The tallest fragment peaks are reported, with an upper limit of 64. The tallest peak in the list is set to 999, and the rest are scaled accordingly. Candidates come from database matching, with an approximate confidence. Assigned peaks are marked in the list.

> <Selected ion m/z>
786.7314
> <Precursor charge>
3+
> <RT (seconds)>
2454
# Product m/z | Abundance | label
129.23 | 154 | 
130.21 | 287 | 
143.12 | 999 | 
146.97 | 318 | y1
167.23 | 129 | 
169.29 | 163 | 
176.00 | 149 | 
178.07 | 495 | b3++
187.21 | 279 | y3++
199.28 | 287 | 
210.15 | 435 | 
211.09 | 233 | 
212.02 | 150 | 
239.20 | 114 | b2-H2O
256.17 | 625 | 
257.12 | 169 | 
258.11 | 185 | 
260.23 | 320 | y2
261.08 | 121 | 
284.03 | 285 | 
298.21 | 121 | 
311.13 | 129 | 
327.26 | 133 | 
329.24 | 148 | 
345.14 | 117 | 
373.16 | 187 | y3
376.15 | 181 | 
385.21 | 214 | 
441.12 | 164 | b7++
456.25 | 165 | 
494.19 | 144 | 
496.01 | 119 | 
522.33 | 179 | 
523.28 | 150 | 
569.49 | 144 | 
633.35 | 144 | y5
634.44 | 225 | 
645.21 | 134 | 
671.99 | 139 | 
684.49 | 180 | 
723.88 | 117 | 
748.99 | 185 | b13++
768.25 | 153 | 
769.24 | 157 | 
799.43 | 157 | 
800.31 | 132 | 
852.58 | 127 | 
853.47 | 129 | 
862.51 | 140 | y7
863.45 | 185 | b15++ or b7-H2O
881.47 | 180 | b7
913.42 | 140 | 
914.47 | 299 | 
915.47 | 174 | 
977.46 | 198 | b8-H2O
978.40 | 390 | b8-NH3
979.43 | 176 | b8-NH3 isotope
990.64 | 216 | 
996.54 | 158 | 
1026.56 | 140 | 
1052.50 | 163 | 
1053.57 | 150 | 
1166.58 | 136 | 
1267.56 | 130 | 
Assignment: [Carbamidomethyl]-AKPHENFNSDSLVNDIM[Oxidation]LLK
How sure: tentative, 50%
Close rivals: AK[Carbamidomethyl]PHENFNSDSLVNDIM[Oxidation]LLK, doubtful, 15%
The peaks do not settle the modification site.
Precursor neutral mass: 2357.172 Da

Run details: Sample species: Rattus norvegicus. Experimental condition: strain: Sprague-Dawley; material: brain lysate pull-down; extract: streptavidin pull-down, in-gel tryptic digest. Enzyme used for proteolysis: trypsin. Spectra were recorded on Orbitrap Fusion Lumos using HCD fragmentation. The fragment scans are low resolution (about ±0.5 m/z).